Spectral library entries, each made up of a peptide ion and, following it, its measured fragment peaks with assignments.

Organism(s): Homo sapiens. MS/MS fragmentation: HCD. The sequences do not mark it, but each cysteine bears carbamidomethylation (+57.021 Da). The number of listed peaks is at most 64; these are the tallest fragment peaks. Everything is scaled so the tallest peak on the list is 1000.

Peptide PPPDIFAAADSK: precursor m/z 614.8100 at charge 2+
110.07   45
120.08   189 (imm. F)
126.05   177
129.10   252 (y1-H2O)
130.09   54 (y1-NH3)
134.99   165
136.08   186
147.11   169 (y1)
150.99   50
166.97   33
167.12   48 (a2)
169.10   32
171.11   37
173.13   45
175.12   46
195.11   61 (b2)
199.18   49
201.12   127
212.10   55
213.09   98 (int PD)
215.14   31
216.13   50 (y2-H2O)
233.16   49
234.14   441 (y2)
268.98   31
286.99   233
303.20   32
311.17   38
326.17   42 (int PDI)
329.00   172
404.75   52
404.80   36
407.19   39 (b4)
491.24   36 (y5)
493.97   34
514.30   382
517.76   144 (y10^2)
531.25   38
551.33   59
562.28   48 (y6)
566.29   1000 (y11^2)
677.36   52
709.35   58 (y7)
710.37   41
712.37   39
734.38   371
784.42   36
809.40   34
822.44   55 (y8)
826.41   39
829.43   41
833.45   125
860.44   38
898.42   194
930.80   33
937.45   50 (y9)
958.46   52
970.42   50
995.48   121 (b10)
1003.55   51
1011.59   53
1034.51   453 (y10)
1131.57   123 (y11)
1142.71   42
Assignment confidence: very high, 99%